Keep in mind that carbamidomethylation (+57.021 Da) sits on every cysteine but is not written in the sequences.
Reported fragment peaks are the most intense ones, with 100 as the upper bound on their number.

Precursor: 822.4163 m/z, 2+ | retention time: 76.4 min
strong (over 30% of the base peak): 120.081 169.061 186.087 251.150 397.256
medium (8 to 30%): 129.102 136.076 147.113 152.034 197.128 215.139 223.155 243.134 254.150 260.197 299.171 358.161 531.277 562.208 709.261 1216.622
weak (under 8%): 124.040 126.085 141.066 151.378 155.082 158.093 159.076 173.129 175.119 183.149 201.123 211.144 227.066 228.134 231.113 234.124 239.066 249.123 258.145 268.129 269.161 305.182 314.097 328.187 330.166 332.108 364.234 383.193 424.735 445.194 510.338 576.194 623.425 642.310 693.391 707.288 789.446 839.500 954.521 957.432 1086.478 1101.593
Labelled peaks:
* 147.11 = y1
* 260.20 = y2
* 397.26 = y3
* 510.34 = y4
* 623.43 = y5
* 839.50 = y7
* 954.52 = y8
* 1101.59 = y9
* 1216.62 = y10
* 186.09 = b2
* 299.17 = b3
* 129.10 = y1-H2O
* 169.06 = b2-NH3
* 158.09 = a2
* 215.14 = internal LE-CO
* 223.16 = internal IH-CO
* 243.13 = internal LE
* 251.15 = internal IH
* 314.10 = internal DSE-H2O
* 330.17 = internal SEL
* 332.11 = internal DSE
* 358.16 = internal LED
* 364.23 = internal LIH
* 445.19 = internal DSEL
* 120.08 = imm F
Proposed peptide: GQLEDFDSELIHLK, 99%
PTMs: none
Theoretical neutral mass: 1642.8203 Da
Precursor mass error: -1.3 ppm
Share of listed intensity explained: 65%
Precursor neutral mass: 1642.818 Da

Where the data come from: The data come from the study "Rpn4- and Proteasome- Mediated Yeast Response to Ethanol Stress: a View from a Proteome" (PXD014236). The sample was prepared from Saccharomyces cerevisiae. Baker's yeast strains (wild type, RPN4 deletion, and reduced-proteasome PRE1 promoter mutant) were exposed briefly to ethanol. The proteomes were compared to see how the ubiquitin-proteasome system and Rpn4 shape the ethanol stress response. Sample details: medium: YPD. The digest was prepared with trypsin. Mass spectrometer: Q Exactive HF.